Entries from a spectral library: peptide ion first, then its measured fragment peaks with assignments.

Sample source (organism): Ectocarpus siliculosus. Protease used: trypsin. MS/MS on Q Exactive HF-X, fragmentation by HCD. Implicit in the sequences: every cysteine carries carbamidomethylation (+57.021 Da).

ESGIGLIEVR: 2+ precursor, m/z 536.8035
81.071 8 | 84.081 14 | 86.097 100 (immonium L/I) | 102.055 10 (a1) | 120.081 8 | 123.117 32 | 126.055 7 | 129.103 14 | 130.087 10 | 136.076 9 |
143.094 12 | 143.118 11 | 147.113 19 | 159.092 20 | 171.077 5 | 173.129 19 | 175.120 7 (y1) | 183.113 7 | 184.133 8 | 189.087 13 (a2) |
199.072 7 (b2-H2O) | 201.124 15 | 202.108 45 | 210.026 8 | 210.088 5 | 216.123 4 | 217.082 19 (b2) | 233.128 7 | 233.168 5 | 235.120 4 |
244.109 6 | 245.150 6 | 259.093 8 | 261.124 5 | 274.104 7 (b3) | 274.188 10 (y2) | 284.186 13 | 284.684 17 | 299.062 15 | 312.156 4 |
325.723 6 | 341.183 11 | 346.122 11 | 384.735 5 | 403.230 6 (y3) | 404.240 12 | 415.038 4 | 426.203 7 (b5-H2O) | 426.274 5 | 485.287 11 |
487.694 9 | 516.317 9 (y4) | 548.280 6 | 613.215 6 | 629.400 4 (y5) | 661.371 5 | 686.420 31 (y6) | 710.423 4 | 714.262 9 | 807.474 24 |
856.526 5 (y8) | 877.325 5 | 974.376 7 | 1050.570 5
Match confidence: 0.99

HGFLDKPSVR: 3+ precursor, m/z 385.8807
84.045 8 | 84.081 30 (immonium K-NH3) | 86.097 100 (immonium L/I) | 102.056 6 | 102.092 55 | 110.072 29 (immonium H) | 112.087 6 (immonium R-NH3) | 120.081 25 (immonium F) | 123.117 13 | 129.103 81 |
130.087 15 | 136.076 10 | 143.118 53 | 147.113 24 | 157.134 8 | 158.093 8 (y1-NH3) | 159.113 57 | 171.113 16 | 175.119 91 (y1) | 184.169 8 |
185.129 6 | 185.165 54 | 187.108 11 | 195.089 14 (b2) | 197.128 10 | 199.180 8 | 201.123 7 | 202.107 6 | 213.160 21 | 226.119 16 |
229.640 16 (y4++) | 231.097 7 | 234.178 7 | 234.679 12 | 235.108 26 | 244.166 7 | 258.145 7 | 272.170 10 | 301.114 7 | 324.146 8 (b3-H2O) |
335.229 32 | 342.156 10 (b3) | 357.201 6 | 361.220 10 (y3) | 367.248 11 | 368.233 13 | 376.188 6 (int FLD) | 377.714 15 | 431.273 7 | 445.278 8 |
446.262 10 | 447.229 11 | 458.273 36 (y4) | 471.295 15 | 476.777 9 | 531.290 7 | 540.253 6 | 545.342 9 | 557.308 8 | 560.307 48 |
570.265 8 (b5) | 585.376 14 | 586.378 37 | 673.389 31
Match confidence: 0.99

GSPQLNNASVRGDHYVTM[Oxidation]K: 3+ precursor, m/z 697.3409
147.113 9 (y1) | 159.077 6 | 175.120 12 | 185.093 4 | 197.129 6 | 198.125 7 | 216.014 13 | 224.103 4 (b3-H2O) | 226.119 34 | 230.152 4 (y2-CH4SO) |
242.151 5 | 258.156 8 | 272.172 11 | 294.150 7 (y2) | 322.154 10 | 327.202 4 | 331.198 6 (y3-CH4SO) | 339.204 4 (int PQL) | 343.234 38 | 355.198 7 |
395.199 11 (y3) | 466.279 4 | 513.341 7 | 551.319 5 | 577.296 6 | 606.321 6 | 611.300 4 (y10++) | 622.313 7 | 627.993 25 | 632.333 4 |
633.343 100 | 637.641 7 | 643.650 15 | 649.323 55 (y17+++) | 652.320 4 | 669.310 4 | 679.408 9 | 680.338 5 | 687.855 6 | 688.348 7 |
689.340 4 | 691.667 4 (parent-NH3+++) | 712.856 4 | 726.854 5 | 747.363 5 (y13++) | 772.387 13 (y14-CH4SO++) | 776.381 8 (y6-H2O) | 794.382 5 (y6) | 804.384 22 (y14++) | 807.879 5 |
828.924 24 (y15-CH4SO++) | 851.906 5 (y15-H2O++) | 852.418 4 (y15-NH3++) | 860.924 39 (y15++) | 862.400 4 | 884.435 7 | 892.954 8 (y16-CH4SO++) | 916.440 6 (y16-NH3++) | 924.957 15 (y16++) | 941.476 5 |
949.420 4 (y8-NH3) | 973.497 11 (y17++) | 973.982 8 | 1054.506 8
Match confidence: 0.99

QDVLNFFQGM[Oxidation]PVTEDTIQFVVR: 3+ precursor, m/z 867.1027
185.165 15 | 197.129 18 (int PV) | 201.088 13 | 215.139 9 (int TI) | 244.092 13 (b2) | 274.188 9 (y2) | 280.165 10 (int PVT-H2O) | 298.177 13 (int PVT) | 300.156 10 | 343.161 18 (b3) |
456.246 8 (b4) | 474.243 28 | 520.326 17 (y4) | 525.258 14 | 527.755 19 | 542.246 9 (int PVTED) | 553.265 9 (b5-NH3) | 574.259 13 | 577.291 24 | 589.267 22 |
612.803 15 | 648.387 25 (y5) | 682.333 10 | 700.331 22 (b6-NH3) | 702.371 23 (y12++) | 716.394 18 | 717.356 16 (b6) | 721.330 13 | 729.403 19 | 761.359 40 |
761.873 31 | 789.382 17 | 790.373 10 | 840.420 14 | 846.407 67 (b7-H2O) | 862.518 26 (y7) | 912.990 16 | 913.489 20 | 937.423 15 | 955.428 20 |
975.451 24 (b8-NH3) | 977.546 32 (y8) | 1032.493 14 (b9-NH3) | 1049.515 13 (b9) | 1054.501 56 | 1076.502 15 | 1077.489 10 | 1096.510 11 | 1106.585 35 (y9) | 1115.507 16 |
1133.521 43 | 1153.569 26 | 1178.549 8 (b10-H2O) | 1179.533 9 (b10-NH3) | 1196.557 10 (b10) | 1197.544 8 | 1207.632 100 (y10) | 1224.595 23 | 1246.606 10 | 1306.681 9 |
1353.651 25 | 1355.666 9 | 1403.756 70 (y12) | 1521.737 15
Match confidence: 0.99

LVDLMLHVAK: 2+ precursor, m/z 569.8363
81.071 15 | 84.045 8 | 84.082 30 (immonium K-NH3) | 86.097 100 (immonium L/I) | 101.072 5 | 102.056 7 | 102.092 13 | 110.072 23 (immonium H) | 120.081 36 | 123.117 66 |
129.103 23 (y1-H2O) | 130.087 8 (y1-NH3) | 136.076 25 | 143.094 19 | 143.118 4 | 145.050 10 | 147.113 16 (y1) | 162.076 6 | 166.159 15 | 169.097 5 |
175.120 14 | 184.134 14 | 185.165 71 (a2) | 193.139 5 | 201.124 8 (y2-NH3) | 202.108 93 | 209.092 4 | 213.160 19 (b2) | 218.151 7 (y2) | 227.139 6 |
229.118 5 | 233.131 5 | 233.167 22 | 237.136 6 | 245.150 13 | 249.160 7 | 261.160 9 | 284.186 30 (y5++) | 284.684 36 | 285.183 39 |
324.218 9 | 325.722 12 | 328.186 15 (b3) | 334.728 6 | 362.169 6 | 367.261 11 | 384.737 10 | 388.719 6 | 425.774 6 | 426.275 12 |
454.277 9 (y4) | 485.287 24 | 526.328 8 | 528.331 5 | 564.332 5 | 567.365 16 (y5) | 610.301 9 | 685.397 6 (b6) | 698.406 9 (y6) | 709.370 8 |
768.466 6 | 776.431 6 | 811.494 5 (y7) | 926.513 23 (y8)
Match confidence: 0.99